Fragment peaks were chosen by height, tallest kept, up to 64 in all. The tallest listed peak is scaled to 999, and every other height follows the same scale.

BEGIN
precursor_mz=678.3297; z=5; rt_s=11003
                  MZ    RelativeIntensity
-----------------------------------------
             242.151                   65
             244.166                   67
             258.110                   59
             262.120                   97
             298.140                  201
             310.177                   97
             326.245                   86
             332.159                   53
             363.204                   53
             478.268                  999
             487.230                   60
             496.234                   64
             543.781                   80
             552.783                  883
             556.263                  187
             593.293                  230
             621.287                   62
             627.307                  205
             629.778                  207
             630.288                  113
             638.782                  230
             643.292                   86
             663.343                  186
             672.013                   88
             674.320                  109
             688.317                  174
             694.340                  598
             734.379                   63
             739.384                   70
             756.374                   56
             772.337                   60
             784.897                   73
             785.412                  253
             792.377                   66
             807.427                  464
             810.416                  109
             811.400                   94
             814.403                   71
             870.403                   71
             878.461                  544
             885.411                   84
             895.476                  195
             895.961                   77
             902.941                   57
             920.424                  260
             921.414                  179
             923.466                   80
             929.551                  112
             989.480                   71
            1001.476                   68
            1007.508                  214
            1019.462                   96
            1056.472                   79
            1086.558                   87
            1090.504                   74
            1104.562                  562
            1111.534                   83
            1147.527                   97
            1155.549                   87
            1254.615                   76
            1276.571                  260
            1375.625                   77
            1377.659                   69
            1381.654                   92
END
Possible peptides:
- GYSFGHPSSVAGEVVFNTGLGGYPEALTDPAYK - fairly confident, 90%
Modifications: none | Elemental formula: C155H223N37O49 | Explained intensity: 63% | Bond coverage: 15 of 32 | Protein's organism: Mus musculus
Explained peaks:
ion	m/z
int(AGE)	258.11
int(FN)	262.12
int(PEA)	298.14
y2	310.18
int(PAY)	332.16
y3-H2O	363.20
y4	478.27
y10-H2O 2+	543.78
y10 2+	552.78
y5	593.29
b13-H2O 2+	629.78
b13 2+	638.78
b14 2+	688.32
y6	694.34
y7	807.43
b16 2+	811.40
y8	878.46
y9	1007.51
b10	1019.46
y10-H2O	1086.56
b11	1090.50
y10	1104.56
b12	1147.53
b13	1276.57
b14	1375.63
y13	1381.65

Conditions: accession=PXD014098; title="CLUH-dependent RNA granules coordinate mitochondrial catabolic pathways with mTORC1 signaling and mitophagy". The sample originates from Mus musculus. Experimental condition: material: primary hepatocytes; genotype: liver-specific Cluh knockout. The peptides result from digestion with trypsin. Spectra were acquired by HCD fragmentation; the instrument was Q Exactive.